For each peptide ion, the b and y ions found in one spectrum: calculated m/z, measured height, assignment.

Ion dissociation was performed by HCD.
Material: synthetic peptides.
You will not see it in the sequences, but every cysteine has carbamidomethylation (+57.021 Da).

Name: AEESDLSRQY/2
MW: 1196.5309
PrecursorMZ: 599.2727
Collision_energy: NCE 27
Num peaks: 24
182.081 10 y(1)
201.087 100 b(2)
310.140 6 y(2)
330.130 22 b(3)
333.682 1 y(5)++
391.196 1 y(6)++
417.162 4 b(4)
434.712 1 y(7)++
444.707 2 b(8)++
466.241 16 y(3)
499.233 4 y(8)++
508.736 3 b(9)++
532.189 8 b(5)
553.273 60 y(4)
563.754 2 y(9)++
645.273 3 b(6)
666.357 35 y(5)
732.305 1 b(7)
781.384 34 y(6)
868.416 74 y(7)
888.406 13 b(8)
997.458 78 y(8)
1016.464 6 b(9)
1126.501 1 y(9)

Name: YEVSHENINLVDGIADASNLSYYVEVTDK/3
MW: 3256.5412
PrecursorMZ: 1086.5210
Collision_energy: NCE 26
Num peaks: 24
147.113 1 y(1)
363.187 2 y(3)
543.746 2 b(9)++
591.298 5 y(5)
600.288 1 b(10)++
616.273 1 b(5)
690.367 2 y(6)
735.847 5 b(13)++
792.389 2 b(14)++
853.430 4 y(7)
972.442 2 b(8)
1016.494 5 y(8)
1078.019 5 b(20)++
1086.539 100 y(20)++
1103.526 11 y(9)
1199.569 6 b(10)
1216.610 5 y(10)
1298.638 6 b(11)
1330.652 4 y(11)
1413.664 2 b(12)
1417.685 8 y(12)
1583.770 2 b(14)
1603.749 5 y(14)
1674.786 5 y(15)

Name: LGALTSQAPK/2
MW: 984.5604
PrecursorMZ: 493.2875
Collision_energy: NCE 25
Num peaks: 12
147.113 19 y(1)
171.113 38 b(2)
242.150 57 b(3)
244.166 17 y(2)
315.203 4 y(3)
355.234 14 b(4)
408.235 7 y(8)++
530.293 31 y(5)
631.341 100 y(6)
744.425 32 y(7)
815.462 31 y(8)
872.484 42 y(9)

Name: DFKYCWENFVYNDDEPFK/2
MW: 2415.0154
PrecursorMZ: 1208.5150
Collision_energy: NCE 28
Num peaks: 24
147.113 4 y(1)
294.181 5 y(2)
391.234 100 y(3)
520.277 48 y(4)
554.261 56 b(4)
635.304 39 y(5)
714.292 40 b(5)
750.330 21 y(6)
864.373 42 y(7)
900.371 30 b(6)
1027.437 100 y(8)
1029.413 27 b(7)
1077.467 63 y(16)++
1126.505 59 y(9)
1143.456 14 b(8)
1151.001 70 y(17)++
1273.573 27 y(10)
1290.525 18 b(9)
1387.616 40 y(11)
1389.593 26 b(10)
1516.659 25 y(12)
1552.657 13 b(11)
1702.738 14 y(13)
1862.769 13 y(14)

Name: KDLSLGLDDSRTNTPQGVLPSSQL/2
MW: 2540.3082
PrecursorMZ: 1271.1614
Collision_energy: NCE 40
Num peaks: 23
132.102 3 y(1)
244.129 41 b(2)
260.160 20 y(2)
347.193 18 y(3)
357.213 32 b(3)
434.225 10 y(4)
444.245 14 b(4)
531.277 100 y(5)
557.329 11 b(5)
614.351 8 b(6)
644.361 21 y(6)
708.360 3 b(13)++
727.435 4 b(7)
758.884 7 b(14)++
807.410 2 b(15)++
842.462 8 b(8)
899.950 9 b(17)++
949.484 7 b(18)++
957.489 9 b(9)
1025.563 4 y(10)
1054.553 4 b(20)++
1141.585 8 b(22)++
1200.622 4 b(11)

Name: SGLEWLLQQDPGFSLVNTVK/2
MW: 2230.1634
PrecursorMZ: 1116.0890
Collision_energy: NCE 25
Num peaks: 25
147.113 5 y(1)
246.181 7 y(2)
258.145 5 b(3)
347.229 8 y(3)
387.187 14 b(4)
461.272 24 y(4)
560.340 12 y(5)
573.267 36 b(5)
673.424 10 y(6)
686.351 64 b(6)
760.456 18 y(7)
799.435 44 b(7)
829.959 4 y(15)++
907.525 4 y(8)
922.999 7 y(16)++
927.493 23 b(8)
964.546 3 y(9)
1055.552 18 b(9)
1061.599 100 y(10)
1170.579 28 b(10)
1176.626 50 y(11)
1304.684 36 y(12)
1432.743 40 y(13)
1545.827 39 y(14)
1658.911 10 y(15)

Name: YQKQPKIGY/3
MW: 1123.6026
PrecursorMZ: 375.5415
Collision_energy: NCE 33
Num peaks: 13
182.081 100 y(1)
239.103 43 y(2)
289.171 9 y(5)++
292.129 34 b(2)
323.171 5 b(5)++
352.187 14 y(3)
417.248 17 y(7)++
420.224 9 b(3)
472.272 16 b(8)++
480.282 33 y(4)
481.277 10 y(8)++
548.283 22 b(4)
577.334 73 y(5)

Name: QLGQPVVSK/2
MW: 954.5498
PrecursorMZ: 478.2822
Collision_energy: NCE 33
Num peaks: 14
147.113 16 y(1)
234.145 42 y(2)
242.150 6 b(2)
265.171 3 y(5)++
299.171 24 b(3)
333.213 35 y(3)
427.230 2 b(4)
432.282 5 y(4)
529.334 100 y(5)
623.351 1 b(6)
657.393 1 y(6)
714.414 40 y(7)
809.452 2 b(8)
827.499 6 y(8)

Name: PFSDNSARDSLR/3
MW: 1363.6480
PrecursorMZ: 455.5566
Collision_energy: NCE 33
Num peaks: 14
175.119 19 y(1)
245.128 5 b(2)
288.203 2 y(2)
332.160 1 b(3)
359.204 1 y(6)++
375.235 14 y(3)
402.720 2 y(7)++
447.187 1 b(4)
459.741 38 y(8)++
490.262 4 y(4)
517.255 6 y(9)++
560.771 79 y(10)++
595.775 1 b(11)++
634.305 100 y(11)++

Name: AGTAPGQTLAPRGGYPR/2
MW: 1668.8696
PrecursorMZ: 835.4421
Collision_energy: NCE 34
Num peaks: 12
175.119 35 y(1)
230.114 49 b(3)
272.172 19 y(2)
549.278 27 y(5)
685.370 100 y(13)++
720.889 18 y(14)++
771.413 43 y(15)++
802.432 19 y(7)
873.469 14 y(8)
1369.734 29 y(13)
1398.712 10 b(15)
1495.765 14 b(16)

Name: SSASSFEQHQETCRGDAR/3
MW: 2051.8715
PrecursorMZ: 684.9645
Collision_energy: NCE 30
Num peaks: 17
175.071 15 b(2)
175.119 3 y(1)
246.108 5 b(3)
246.156 54 y(2)
333.140 6 b(4)
418.196 4 y(7)++
482.717 5 y(8)++
546.746 8 y(9)++
615.276 15 y(10)++
679.305 51 y(11)++
743.826 24 y(12)++
817.360 38 y(13)++
818.344 9 b(14)++
860.876 40 y(14)++
904.369 100 b(16)++
904.392 100 y(15)++
939.911 36 y(16)++

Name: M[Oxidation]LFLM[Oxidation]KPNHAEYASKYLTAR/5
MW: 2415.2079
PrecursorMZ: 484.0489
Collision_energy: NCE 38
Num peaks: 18
175.119 38 y(1)
246.156 14 y(2)
251.154 11 y(6)+++
261.127 25 b(2)
347.204 81 y(3)
408.195 15 b(3)
455.261 12 y(8)++
460.288 100 y(4)
504.256 11 b(8)++
540.943 14 y(14)+++
601.314 9 y(10)++
623.351 80 y(5)
705.362 12 y(12)++
751.446 11 y(6)
810.910 9 y(14)++
838.478 17 y(7)
909.515 10 y(8)
1072.579 10 y(9)

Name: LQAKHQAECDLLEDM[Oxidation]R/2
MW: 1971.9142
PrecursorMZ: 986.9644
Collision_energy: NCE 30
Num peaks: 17
242.150 64 b(2)
313.187 42 b(3)
322.154 100 y(2)
441.282 13 b(4)
578.341 15 b(5)
706.399 49 b(6)
766.827 59 y(12)++
777.437 19 b(7)
792.392 22 y(6)
830.875 46 y(13)++
866.393 77 y(14)++
1181.537 57 b(10)
1196.492 20 y(9)
1267.529 37 y(10)
1395.588 22 y(11)
1532.647 60 y(12)
1651.774 47 b(14)

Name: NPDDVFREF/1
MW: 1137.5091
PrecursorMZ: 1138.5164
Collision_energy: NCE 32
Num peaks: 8
212.103 25 b(2)
442.157 53 b(4)
451.230 16 y(3)
541.225 39 b(5)
697.367 100 y(5)
812.394 65 y(6)
844.395 24 b(7)
927.421 16 y(7)